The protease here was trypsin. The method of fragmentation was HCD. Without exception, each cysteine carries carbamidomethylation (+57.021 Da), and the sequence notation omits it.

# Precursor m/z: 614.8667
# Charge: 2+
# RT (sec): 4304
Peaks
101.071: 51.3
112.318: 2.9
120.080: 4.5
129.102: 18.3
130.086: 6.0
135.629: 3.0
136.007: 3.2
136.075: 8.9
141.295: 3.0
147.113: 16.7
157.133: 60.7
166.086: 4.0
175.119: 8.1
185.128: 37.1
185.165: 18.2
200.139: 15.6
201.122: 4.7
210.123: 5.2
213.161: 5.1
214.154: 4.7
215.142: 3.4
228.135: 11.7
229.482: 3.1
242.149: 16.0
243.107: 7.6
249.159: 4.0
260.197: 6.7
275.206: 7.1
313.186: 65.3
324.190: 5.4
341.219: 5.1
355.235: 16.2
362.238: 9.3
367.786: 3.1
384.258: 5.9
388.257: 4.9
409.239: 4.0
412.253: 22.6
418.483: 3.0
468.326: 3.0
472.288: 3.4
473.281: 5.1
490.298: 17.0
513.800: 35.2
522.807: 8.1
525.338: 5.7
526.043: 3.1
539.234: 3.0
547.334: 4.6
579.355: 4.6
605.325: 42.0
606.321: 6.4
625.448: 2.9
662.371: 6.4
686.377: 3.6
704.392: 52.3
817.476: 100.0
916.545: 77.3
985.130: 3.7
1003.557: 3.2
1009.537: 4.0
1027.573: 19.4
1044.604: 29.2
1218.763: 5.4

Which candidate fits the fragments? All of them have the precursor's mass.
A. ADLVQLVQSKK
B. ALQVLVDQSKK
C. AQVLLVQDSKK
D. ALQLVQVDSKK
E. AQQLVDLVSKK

(B)
Count of matched b and y ions: 5 for A, 15 for B, 10 for C, 11 for D and 4 for E.

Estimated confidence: very high, 99%
Fragment annotation: imm. Q (101.071), y1-H2O (129.102), y1-NH3 (130.086), y1 (147.113), a2 (157.133), b2 (185.128), internal-VL-CO (185.165), internal-QV-CO (200.139), internal-VL (213.161), internal-LQ-CO (214.154), internal-QV (228.135), internal-LQ (242.149), y2 (275.206), b3 (313.186), internal-LQV (341.219), y3 (362.238), a4 (384.258), y7++ (409.239), b4 (412.253), y4-H2O (472.288), y4 (490.298), y9-H2O++ (513.800), y9++ (522.807), b5 (525.338), y5 (605.325), y6-H2O (686.377), y6 (704.392), y7 (817.476), y8 (916.545), y9-NH3 (1027.573), y9 (1044.604)